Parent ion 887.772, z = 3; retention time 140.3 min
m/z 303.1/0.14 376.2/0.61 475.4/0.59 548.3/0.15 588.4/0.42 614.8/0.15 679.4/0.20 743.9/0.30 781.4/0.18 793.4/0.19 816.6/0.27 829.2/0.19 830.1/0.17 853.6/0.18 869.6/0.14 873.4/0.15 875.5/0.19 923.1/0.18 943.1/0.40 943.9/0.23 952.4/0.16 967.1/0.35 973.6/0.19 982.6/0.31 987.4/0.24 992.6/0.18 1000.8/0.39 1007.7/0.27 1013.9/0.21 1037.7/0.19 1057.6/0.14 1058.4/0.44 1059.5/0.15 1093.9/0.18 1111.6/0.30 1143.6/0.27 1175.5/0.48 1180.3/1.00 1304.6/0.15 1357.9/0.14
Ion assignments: 376.2 = y(1) +K[TMT6plex], 475.4 = y(2) +V, 588.4 = y(3) +L, 816.6 = y(5) +EV, 614.8 = y(9)(2+), 1357.9 = y(10) +E, 679.4 = y(10)(2+), 743.9 = y(11)(2+) +E, 793.4 = y(12)(2+) +V, 829.2 = y(13)(2+) +A, 923.1 = y(15)(2+) +ST, 973.6 = y(16)(2+) +T, 1180.3 = y(20)(2+), 303.1 = b(2) +[Acetyl]-ME, 1175.5 = b(11), 1304.6 = b(12) +E, 1037.7 = b(19)(2+), 1093.9 = b(20)(2+) +L, 1143.6 = b(21)(2+) +V, 987.4 = b(9)-H2O, 1058.4 = b(10)-H2O, 1059.5 = b(10)-H2O iso1
Sequence: [Acetyl]-MEPNDSTSTAVEEPDSLEVLVK[TMT6plex]
Chance of being right: 0.99
Lower-ranked matches: none close
Intensity explained: 62%
Bonds covered: 12 of 21
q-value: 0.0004
Source protein: Large proline-rich protein BAG6 (BAG6, P46379)
Protein positions: 1-22
Residues whose order the peaks leave open: M1-E2, P3-S6, S8-T9, P14-L17, E18-V19

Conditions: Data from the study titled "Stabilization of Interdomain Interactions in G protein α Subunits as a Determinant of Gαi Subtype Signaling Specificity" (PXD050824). Sample source (organism): Homo sapiens. Proteins were cut into peptides with trypsin. Spectra from Orbitrap Fusion, fragmentation method CID. Low-resolution MS/MS; allow 0.5 m/z on fragment masses.